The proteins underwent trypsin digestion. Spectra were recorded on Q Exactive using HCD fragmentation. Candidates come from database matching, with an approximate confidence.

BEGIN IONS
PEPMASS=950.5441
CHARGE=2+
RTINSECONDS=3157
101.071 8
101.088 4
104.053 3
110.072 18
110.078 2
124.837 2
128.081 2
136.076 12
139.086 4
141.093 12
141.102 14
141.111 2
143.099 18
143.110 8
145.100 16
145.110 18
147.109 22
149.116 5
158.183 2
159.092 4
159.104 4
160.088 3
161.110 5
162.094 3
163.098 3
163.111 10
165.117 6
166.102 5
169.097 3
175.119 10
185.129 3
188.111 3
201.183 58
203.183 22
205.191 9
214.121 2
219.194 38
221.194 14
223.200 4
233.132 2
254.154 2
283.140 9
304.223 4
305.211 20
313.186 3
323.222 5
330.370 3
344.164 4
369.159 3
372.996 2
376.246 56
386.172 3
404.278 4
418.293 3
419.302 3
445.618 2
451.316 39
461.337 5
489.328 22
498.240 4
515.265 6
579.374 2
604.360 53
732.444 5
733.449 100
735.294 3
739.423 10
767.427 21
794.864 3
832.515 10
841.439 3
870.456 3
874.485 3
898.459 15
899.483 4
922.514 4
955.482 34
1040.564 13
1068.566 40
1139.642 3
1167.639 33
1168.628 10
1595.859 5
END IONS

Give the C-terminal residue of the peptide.
Residue: lysine (K).

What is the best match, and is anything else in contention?
[iTRAQ8plex]-ALDYMGLVPGQK[iTRAQ8plex], probability 99%

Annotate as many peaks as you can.
101.071 imm. Q | 104.053 imm. M | 136.076 imm. Y | 283.140 internal PGQ | 305.211 whole tag | 376.246 b1 | 451.316 y1 | 461.337 a2 | 489.328 b2 | 579.374 y2 | 604.360 b3 | 733.449 y4 | 739.423 a4 | 767.427 b4 | 832.515 y5 | 898.459 b5 | 955.482 b6 | 1040.564 a7 | 1068.566 b7 | 1139.642 a8 | 1167.639 b8

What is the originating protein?
3-isopropylmalate dehydratase (PCOR1329_LOCUS74513, A0ABN9X8V7, Prorocentrum cordatum), residues 4 to 15.

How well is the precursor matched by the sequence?
Error in ppm: -0.7 (calculated m/z 950.5447).